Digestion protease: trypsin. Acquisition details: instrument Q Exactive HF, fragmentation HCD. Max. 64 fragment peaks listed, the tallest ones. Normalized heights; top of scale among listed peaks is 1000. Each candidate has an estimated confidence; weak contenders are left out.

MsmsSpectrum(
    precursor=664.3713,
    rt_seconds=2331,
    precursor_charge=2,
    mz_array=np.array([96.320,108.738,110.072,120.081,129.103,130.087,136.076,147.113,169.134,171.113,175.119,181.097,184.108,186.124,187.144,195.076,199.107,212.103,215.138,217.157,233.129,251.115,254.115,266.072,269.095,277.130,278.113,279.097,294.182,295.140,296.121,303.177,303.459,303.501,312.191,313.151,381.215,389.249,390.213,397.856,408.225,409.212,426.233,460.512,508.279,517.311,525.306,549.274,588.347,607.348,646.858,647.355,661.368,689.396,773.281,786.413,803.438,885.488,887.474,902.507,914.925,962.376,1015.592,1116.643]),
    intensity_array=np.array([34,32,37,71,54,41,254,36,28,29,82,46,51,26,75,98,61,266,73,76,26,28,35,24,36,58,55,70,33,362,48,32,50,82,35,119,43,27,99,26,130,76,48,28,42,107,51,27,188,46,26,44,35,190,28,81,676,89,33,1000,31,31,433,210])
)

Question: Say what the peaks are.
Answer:
y1	175.12
y3	389.25
y5	517.31
y6	588.35
y7	689.40
y8	803.44
y9	902.51
y10	1015.59
y11	1116.64
y12^2	607.35
b2	212.10
b3	313.15
b4	426.23
b5	525.31
y8-NH3	786.41
y9-NH3	885.49
b2-NH3	195.08
b3-H2O	295.14
b3-NH3	296.12
b4-H2O	408.23
b4-NH3	409.21
b5-NH3	508.28
a2	184.11
PT-CO internal	171.11
PT-H2O internal	181.10
TI-CO internal	187.14
PT internal	199.11
TI internal	215.14
PTI-H2O internal	294.18
PTI internal	312.19

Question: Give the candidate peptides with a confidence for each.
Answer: NPTIVNTAGATIR 99%

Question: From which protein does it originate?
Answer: Protein MON2 homolog (mon2, Q9VLT1), residues 159 to 171.

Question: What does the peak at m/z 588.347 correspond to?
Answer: The ion y6 accounts for m/z 588.347: the last 6 residues (AGATIR), charge 1+.